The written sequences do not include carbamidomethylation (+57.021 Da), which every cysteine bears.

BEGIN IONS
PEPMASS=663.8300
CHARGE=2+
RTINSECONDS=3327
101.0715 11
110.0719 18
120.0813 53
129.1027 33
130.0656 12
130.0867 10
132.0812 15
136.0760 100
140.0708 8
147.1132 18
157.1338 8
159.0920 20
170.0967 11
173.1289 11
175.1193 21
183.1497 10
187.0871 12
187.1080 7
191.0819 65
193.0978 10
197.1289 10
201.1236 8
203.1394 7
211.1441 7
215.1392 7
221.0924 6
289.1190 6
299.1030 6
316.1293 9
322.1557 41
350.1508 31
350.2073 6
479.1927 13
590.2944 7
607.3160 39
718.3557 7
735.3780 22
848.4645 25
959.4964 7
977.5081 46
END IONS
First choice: YWEIQPSTFR - secure, 99%
Mods: none
Elemental formula: C63H87N15O17
Intensity explained: 59%
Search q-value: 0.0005
From protein: Decorin (DCN, O46542)
Termini: one end was not made by the enzyme
Order taken from the database: Y1-W2, P6-F9
Labelled peaks: 101.0715 (immonium Q) | 120.0813 (immonium F) | 136.0760 (immonium Y) | 159.0920 (immonium W) | 175.1193 (y_1) | 316.1293 (int(WE)) | 322.1557 (a_2) | 350.1508 (b_2) | 479.1927 (b_3) | 590.2944 (y_5-NH3) | 607.3160 (y_5) | 718.3557 (y_6-NH3) | 735.3780 (y_6) | 848.4645 (y_7) | 959.4964 (y_8-H2O) | 977.5081 (y_8)

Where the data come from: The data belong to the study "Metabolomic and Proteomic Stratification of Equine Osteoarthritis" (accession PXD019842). The sample comes from Equus caballus. Conditions of this sample: material: synovial fluid; extract: ProteoMiner depleted. Proteins were subjected to digestion with trypsin. Mass spectrometer: Q Exactive.